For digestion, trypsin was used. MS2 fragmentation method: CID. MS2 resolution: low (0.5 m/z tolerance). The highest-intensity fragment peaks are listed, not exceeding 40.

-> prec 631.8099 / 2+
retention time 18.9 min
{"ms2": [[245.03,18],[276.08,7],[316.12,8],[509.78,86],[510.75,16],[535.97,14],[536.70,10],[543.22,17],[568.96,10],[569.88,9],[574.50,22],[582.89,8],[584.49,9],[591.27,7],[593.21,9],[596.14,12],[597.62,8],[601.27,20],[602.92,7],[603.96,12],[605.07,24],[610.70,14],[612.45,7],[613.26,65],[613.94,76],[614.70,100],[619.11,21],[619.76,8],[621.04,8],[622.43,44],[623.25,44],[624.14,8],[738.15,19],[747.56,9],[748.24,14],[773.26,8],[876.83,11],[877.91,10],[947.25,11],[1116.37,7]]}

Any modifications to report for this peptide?
Nope.

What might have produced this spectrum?
DEAAEKETLEK, 99%

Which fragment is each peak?
276.08 is y2, 619.11 is y5, 747.56 is y6, 947.25 is y8, 509.78 is y9(2+), 574.50 is y10(2+), 245.03 is b2, 316.12 is b3, 773.26 is b7, 1116.37 is b10, 601.27 is y5-H2O, 622.43 is p-H2O(2+)